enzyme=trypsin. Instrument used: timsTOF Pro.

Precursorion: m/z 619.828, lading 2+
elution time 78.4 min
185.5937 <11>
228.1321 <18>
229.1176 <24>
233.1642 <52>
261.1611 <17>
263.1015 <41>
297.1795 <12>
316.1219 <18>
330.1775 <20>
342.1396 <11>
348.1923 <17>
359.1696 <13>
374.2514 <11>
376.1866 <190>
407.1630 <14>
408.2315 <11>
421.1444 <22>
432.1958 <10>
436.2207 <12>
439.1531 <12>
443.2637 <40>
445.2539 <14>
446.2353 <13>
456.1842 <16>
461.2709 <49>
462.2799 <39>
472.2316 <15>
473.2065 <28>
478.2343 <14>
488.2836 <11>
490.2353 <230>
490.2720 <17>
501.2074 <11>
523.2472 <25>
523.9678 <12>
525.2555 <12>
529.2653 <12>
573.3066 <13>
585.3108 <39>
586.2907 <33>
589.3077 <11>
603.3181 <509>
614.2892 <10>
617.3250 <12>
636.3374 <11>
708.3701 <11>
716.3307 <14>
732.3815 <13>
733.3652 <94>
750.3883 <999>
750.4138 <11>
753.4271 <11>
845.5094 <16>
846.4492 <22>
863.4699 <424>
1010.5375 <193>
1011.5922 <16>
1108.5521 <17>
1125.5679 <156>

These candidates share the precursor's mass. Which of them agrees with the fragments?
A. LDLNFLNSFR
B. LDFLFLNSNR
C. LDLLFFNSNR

Option: B; peptide: LDFLFLNSNR.

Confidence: almost certain
Marked peaks: 750.3883 y6, 603.3181 y5, 863.4699 b7, 490.2353 y4, 1010.5375 y8, 376.1866 b3, 1125.5679 y9, 733.3652 y6-NH3, 233.1642 internal-FL-CO, 263.1015 internal-DF, 585.3108 y5-H2O, 586.2907 y5-NH3, 473.2065 y4-NH3, 229.1176 b2, 228.1321 internal-LN, 316.1219 internal-NSN, 261.1611 internal-FL, 348.1923 a3, 359.1696 y3-NH3, 732.3815 y6-H2O, 636.3374 b5, 488.2836 internal-LFLN